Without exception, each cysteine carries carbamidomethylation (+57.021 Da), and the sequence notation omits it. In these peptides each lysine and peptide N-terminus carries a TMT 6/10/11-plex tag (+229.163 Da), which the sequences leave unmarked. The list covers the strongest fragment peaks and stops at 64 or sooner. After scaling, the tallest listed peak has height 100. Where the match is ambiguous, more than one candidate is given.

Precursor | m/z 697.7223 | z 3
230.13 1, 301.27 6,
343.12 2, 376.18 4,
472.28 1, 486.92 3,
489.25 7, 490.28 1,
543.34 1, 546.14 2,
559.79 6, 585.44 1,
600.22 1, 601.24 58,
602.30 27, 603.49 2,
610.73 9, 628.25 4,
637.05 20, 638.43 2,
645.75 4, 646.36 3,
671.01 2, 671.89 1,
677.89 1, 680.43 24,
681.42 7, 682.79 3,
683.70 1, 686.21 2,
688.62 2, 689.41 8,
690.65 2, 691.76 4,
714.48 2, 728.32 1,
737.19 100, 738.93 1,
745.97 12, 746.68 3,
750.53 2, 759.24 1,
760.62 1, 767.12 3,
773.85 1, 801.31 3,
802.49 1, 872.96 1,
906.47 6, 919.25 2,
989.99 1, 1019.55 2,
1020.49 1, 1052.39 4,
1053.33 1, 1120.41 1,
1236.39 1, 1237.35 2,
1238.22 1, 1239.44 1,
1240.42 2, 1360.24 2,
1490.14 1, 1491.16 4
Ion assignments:
376.18,y1 +K
601.24,y3 +PQ
301.27,y3++
801.31,y5 +SL
559.79,b8++
610.73,b9++ +T
645.75,b10++ +A
689.41,b11++ +S
745.97,b12++ +L
637.05,b10-H2O++
680.43,b11-H2O++
737.19,b12-H2O++
691.76,prec-H2O+++
602.30,y3 isotope
802.49,y5 isotope
Best hit: QSDPFTNVTASLPQK
Certainty: 0.99
Mods: only the fixed ones
Formula: C87[13C]8H153N21[15N]2O29
Calculated mass: 2090.1414 Da
Precursor mass error: +1.8 ppm
Cleavages seen: 6 of 14
Species: Mus musculus
Precursor neutral mass: 2090.145 Da
Order taken from the database: Q1-V8, P13-Q14

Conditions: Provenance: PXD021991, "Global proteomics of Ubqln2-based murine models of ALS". Organisms in this study: Homo sapiens and Mus musculus. Recorded for this sample: material: hippocampus; tmt channels: Ubqln2 knockout and wild type littermates mixed; method: TMT10-plex SPS-MS3, Orbitrap Fusion; fraction: 10. The proteins were cleaved with trypsin. Fragmented using CID. Fragment m/z values are accurate only to about 0.5.